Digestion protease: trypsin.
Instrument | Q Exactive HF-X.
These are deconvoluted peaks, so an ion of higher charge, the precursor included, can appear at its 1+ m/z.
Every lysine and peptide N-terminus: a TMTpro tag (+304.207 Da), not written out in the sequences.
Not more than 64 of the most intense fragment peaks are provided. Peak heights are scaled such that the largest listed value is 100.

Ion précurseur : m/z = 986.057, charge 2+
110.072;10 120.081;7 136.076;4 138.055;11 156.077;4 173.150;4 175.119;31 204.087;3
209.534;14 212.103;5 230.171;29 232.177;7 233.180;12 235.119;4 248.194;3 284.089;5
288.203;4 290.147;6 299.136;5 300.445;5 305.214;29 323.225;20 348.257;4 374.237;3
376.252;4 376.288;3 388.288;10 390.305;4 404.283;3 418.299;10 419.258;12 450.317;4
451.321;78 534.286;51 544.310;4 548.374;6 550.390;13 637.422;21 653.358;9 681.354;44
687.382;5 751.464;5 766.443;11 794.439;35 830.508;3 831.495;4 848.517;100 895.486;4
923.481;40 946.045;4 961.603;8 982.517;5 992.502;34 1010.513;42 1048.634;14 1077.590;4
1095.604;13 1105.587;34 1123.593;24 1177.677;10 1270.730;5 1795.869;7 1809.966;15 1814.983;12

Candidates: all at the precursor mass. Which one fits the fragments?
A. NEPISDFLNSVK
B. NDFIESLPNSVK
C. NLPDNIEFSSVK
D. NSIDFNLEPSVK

B fits best. Ion matches (b and y): 5 for A, 15 for B, 4 for C and 4 for D.

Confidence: 0.99
Peak annotations: 451.321: y1 +K; 550.390: y2 +V; 637.422: y3 +S; 751.464: y4 +N; 848.517: y5 +P; 961.603: y6 +L; 1048.634: y7 +S; 1177.677: y8 +E; 419.258: b1 +N; 534.286: b2 +D; 681.354: b3 +F; 794.439: b4 +I; 923.481: b5 +E; 1010.513: b6 +S; 1123.593: b7 +L; 830.508: y5-H2O; 831.495: y5-NH3; 992.502: b6-H2O; 1105.587: b7-H2O; 653.358: a3; 766.443: a4; 895.486: a5; 982.517: a6; 1095.604: a7; 212.103: int. PN; 299.136: int. PNS; 120.081: immonium F; 305.214: cleaved tag